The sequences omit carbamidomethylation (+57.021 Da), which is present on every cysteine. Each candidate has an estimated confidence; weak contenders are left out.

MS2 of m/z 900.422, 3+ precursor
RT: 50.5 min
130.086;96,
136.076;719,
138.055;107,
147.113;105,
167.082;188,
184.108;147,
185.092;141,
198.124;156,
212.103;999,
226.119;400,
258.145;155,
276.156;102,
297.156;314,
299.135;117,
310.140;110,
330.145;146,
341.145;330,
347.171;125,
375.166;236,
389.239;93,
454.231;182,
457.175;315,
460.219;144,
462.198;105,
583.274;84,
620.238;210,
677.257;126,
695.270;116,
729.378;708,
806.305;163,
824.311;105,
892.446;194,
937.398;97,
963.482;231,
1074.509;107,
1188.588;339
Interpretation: EPTM(ox)YGEILSPNYPQAYPNEIEK - fairly confident
PTMs: oxidation on M4
Cleavages seen: 10 of 22
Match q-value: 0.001
From protein: Complement C1s subcomponent (C1S, A0A9L0SXE9)
Protein positions: 37-59
Species: Equus caballus
Measured neutral mass: 2698.244 Da
Peptide ends: one end was not made by the enzyme
Peak assignments: 147.113 = y1 +K, 276.156 = y2 +E, 389.239 = y3 +I, 729.378 = y6 +PNE, 892.446 = y7 +Y, 963.482 = y8 +A, 1188.588 = y10 +PQ, 695.270 = b6, 824.311 = b7 +E, 937.398 = b8 +I, 130.086 = y1-NH3, 258.145 = y2-H2O, 1074.509 = y9-NH3, 310.140 = b3-H2O, 457.175 = b4-H2O, 620.238 = b5-H2O, 677.257 = b6-H2O, 806.305 = b7-H2O, 167.082 = internal-SP-H2O, 184.108 = internal-PN-CO, 185.092 = internal-SP, 198.124 = internal-PQ-CO, 212.103 = internal-PN, 226.119 = internal-PQ, 297.156 = internal-PQA, 299.135 = internal-SPN, 341.145 = internal-PNE, 375.166 = internal-PNY, 454.231 = internal-PNEI, 460.219 = internal-YPQA, 462.198 = internal-SPNY, 583.274 = internal-PNEIE, 136.076 = Y immonium

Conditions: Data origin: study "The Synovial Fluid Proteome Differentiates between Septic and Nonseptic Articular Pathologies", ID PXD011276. The sample under study is from Equus caballus. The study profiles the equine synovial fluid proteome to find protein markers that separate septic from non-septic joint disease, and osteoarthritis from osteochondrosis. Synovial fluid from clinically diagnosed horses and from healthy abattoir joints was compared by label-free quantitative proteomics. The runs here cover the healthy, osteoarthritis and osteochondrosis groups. Synovial fluid treated with hyaluronidase, low-abundance proteins enriched with ProteoMiner beads, on-bead trypsin digestion with RapiGest; nano-LC C18 2 h gradient, Q Exactive HF positive DDA top12 HCD; Progenesis QI label-free quantification. Conditions of this sample: material: synovial fluid; health: osteochondrosis; extract: ProteoMiner low-abundance protein enrichment, on-bead tryptic digest. Digested with trypsin.